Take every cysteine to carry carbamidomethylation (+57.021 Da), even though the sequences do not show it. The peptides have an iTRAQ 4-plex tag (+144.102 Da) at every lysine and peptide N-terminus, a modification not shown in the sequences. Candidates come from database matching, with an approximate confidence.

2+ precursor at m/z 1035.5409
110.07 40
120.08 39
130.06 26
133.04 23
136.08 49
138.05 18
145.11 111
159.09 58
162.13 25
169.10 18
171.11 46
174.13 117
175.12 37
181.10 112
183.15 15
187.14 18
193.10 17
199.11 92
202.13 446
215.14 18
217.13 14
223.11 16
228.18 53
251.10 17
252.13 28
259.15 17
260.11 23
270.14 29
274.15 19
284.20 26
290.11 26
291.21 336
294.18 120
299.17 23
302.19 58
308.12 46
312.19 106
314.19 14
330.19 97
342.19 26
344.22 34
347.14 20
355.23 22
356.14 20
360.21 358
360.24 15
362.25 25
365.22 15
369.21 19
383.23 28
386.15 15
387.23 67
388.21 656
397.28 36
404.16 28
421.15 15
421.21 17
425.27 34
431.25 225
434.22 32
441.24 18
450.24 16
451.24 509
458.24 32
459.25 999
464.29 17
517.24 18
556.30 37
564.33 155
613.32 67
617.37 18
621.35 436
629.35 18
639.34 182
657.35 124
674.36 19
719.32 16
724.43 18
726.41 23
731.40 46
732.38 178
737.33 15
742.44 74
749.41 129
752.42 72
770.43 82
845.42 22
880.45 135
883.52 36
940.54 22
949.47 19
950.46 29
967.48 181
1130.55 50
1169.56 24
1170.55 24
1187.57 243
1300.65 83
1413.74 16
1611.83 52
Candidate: GWAPTLIGYSMQGLCK, very strong
Explained intensity: 87%; Protein: Solute carrier family 25 member 3 (Slc25a3, Q8VEM8); Protein positions: 117-132; Order taken from the database: none
Fragment assignments: 291.21 -> y1 | 451.24 -> y2 | 564.33 -> y3 | 621.35 -> y4 | 749.41 -> y5 | 880.45 -> y6 | 967.48 -> y7 | 1130.55 -> y8 | 1187.57 -> y9 | 1300.65 -> y10 | 1413.74 -> y11 | 1611.83 -> y13 | 202.13 -> b1 | 388.21 -> b2 | 459.25 -> b3 | 556.30 -> b4 | 657.35 -> b5 | 770.43 -> b6 | 883.52 -> b7 | 940.54 -> b8 | 434.22 -> y2-17 | 732.38 -> y5-17 | 949.47 -> y7-18 | 950.46 -> y7-17 | 1169.56 -> y9-18 | 1170.55 -> y9-17 | 441.24 -> b3-18 | 639.34 -> b5-18 | 752.42 -> b6-18 | 174.13 -> a1 | 360.21 -> a2 | 431.25 -> a3 | 629.35 -> a5 | 742.44 -> a6 | 169.10 -> internal AP | 171.11 -> internal IG | 181.10 -> internal PT-18 | 187.14 -> internal TL-28 | 199.11 -> internal PT | 215.14 -> internal TL | 223.11 -> internal YS-28 | 251.10 -> internal YS | 252.13 -> internal APT-18 | 260.11 -> internal MQ | 270.14 -> internal APT | 284.20 -> internal LIG | 290.11 -> internal GYS-18 | 294.18 -> internal PTL-18 | 299.17 -> internal QGL | 308.12 -> internal GYS | 312.19 -> internal PTL | 347.14 -> internal SMQ | 383.23 -> internal APTL | 404.16 -> internal SMQG | 421.21 -> internal IGYS | 425.27 -> internal PTLI | 133.04 -> imm. C(cam) | 136.08 -> imm. Y | 159.09 -> imm. W | 145.11 -> intact tag

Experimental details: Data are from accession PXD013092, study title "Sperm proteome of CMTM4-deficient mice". The material is from Mus musculus. Conditions of this sample: material: sperm; itraq mix: Cmtm4 knockout and wild type. Enzymatic digestion was performed using trypsin. Acquisition was done on Q Exactive.